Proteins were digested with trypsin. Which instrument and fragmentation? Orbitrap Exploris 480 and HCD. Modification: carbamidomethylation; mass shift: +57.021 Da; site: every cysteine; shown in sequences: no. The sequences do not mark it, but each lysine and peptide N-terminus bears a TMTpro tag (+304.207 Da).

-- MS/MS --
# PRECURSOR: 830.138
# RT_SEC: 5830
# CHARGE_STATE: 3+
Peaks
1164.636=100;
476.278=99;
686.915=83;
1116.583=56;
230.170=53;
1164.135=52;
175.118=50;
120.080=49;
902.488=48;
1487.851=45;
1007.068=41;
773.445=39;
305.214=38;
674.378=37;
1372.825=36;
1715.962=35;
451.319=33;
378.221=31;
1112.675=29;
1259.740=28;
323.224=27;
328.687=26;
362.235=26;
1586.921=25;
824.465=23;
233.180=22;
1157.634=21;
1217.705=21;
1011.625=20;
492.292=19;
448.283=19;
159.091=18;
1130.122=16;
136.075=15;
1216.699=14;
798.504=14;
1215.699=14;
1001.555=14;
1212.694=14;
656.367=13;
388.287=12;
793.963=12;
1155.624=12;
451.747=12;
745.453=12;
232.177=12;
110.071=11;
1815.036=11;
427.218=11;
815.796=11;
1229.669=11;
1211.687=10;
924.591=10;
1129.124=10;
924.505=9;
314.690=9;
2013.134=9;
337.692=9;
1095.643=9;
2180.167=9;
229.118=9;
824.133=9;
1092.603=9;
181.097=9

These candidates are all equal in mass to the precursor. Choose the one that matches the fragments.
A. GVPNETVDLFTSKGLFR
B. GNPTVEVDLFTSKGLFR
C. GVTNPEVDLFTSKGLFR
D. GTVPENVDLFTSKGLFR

B (GNPTVEVDLFTSKGLFR). Counting the matched b and y ions gives 17 for A, 23 for B, 19 for C and 17 for D.

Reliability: very high
Ions assigned:
120.080 imm. F
175.118 y1
229.118 internal VE
305.214 whole tag
362.235 b1
427.218 internal PTVE
448.283 a2
476.278 b2
492.292 y4
656.367 b4-H2O
674.378 b4
686.915 y9 2+
745.453 a5
773.445 b5
793.963 y11 2+
824.133 p-H2O 3+
824.465 p-NH3 3+
902.488 b6
924.591 y5
1001.555 b7
1007.068 y15 2+
1011.625 y6
1095.643 y7-NH3
1112.675 y7
1116.583 b8
1229.669 b9
1259.740 y8
1372.825 y9
1487.851 y10
1586.921 y11
1715.962 y12
1815.036 y13
2013.134 y15